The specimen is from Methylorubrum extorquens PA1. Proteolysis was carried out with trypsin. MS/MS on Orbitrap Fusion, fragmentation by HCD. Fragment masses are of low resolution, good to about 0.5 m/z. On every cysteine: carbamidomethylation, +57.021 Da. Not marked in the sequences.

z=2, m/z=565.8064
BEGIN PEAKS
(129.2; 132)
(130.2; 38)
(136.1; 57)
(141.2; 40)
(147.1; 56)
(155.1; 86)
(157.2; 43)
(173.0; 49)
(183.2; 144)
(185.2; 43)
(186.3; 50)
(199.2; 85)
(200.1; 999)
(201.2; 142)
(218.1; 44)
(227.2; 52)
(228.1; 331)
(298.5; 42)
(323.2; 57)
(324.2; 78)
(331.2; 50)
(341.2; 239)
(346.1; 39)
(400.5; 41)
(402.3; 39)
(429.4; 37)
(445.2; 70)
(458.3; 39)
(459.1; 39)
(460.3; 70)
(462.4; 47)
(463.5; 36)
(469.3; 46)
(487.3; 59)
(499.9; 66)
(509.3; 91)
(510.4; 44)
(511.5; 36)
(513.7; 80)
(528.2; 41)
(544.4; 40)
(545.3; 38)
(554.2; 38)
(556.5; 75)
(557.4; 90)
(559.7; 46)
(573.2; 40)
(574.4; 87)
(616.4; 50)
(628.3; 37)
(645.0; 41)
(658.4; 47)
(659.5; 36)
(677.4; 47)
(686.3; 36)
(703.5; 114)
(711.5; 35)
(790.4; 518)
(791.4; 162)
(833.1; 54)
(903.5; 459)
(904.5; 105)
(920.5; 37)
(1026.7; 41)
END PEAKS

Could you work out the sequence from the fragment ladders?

The uncharged mass of the precursor at m/z 565.8064 (2+) is 1129.598 Da.

y ladder (C-terminus first), start = water + proton (19.018):
y1 147.1: +128.1 = K/Q
y2 218.1: +71.0 = A
y3 331.2: +113.1 = L/I
y4 445.2: +114.0 = N
y5 574.4: +129.2 = E
y6 703.5: +129.1 = E
y7 790.4: +86.9 = S
y8 903.5: +113.1 = L/I
Gap from the last y ion to MH+: 227.1 = perhaps A + R, or K/Q + V, or L/I + N (order unknown)

The b-ion series, read from the N-terminus, with a start of 1.007 (one proton):
b2 228.1: +227.1 = perhaps A + R, or K/Q + V, or L/I + N (order unknown)
b3 341.2: +113.1 = L/I

These singly charged ions give only part of the sequence: [227.1]LSEENLA(K/Q). Any L could be I.

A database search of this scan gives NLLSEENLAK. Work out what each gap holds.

- NL: calculated 227.127, observed 227.1
The whole peptide comes to 1129.598 Da, against 1129.598 measured.

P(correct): 99%
Fragment assignments:
147.1  y1 +K
218.1  y2 +A
331.2  y3 +L
445.2  y4 +N
574.4  y5 +E
703.5  y6 +E
790.4  y7 +S
903.5  y8 +L
228.1  b2 +NL
341.2  b3 +L
129.2  y1-H2O
323.2  b3-H2O
324.2  b3-NH3
200.1  a2
791.4  y7 M+1
904.5  y8 M+1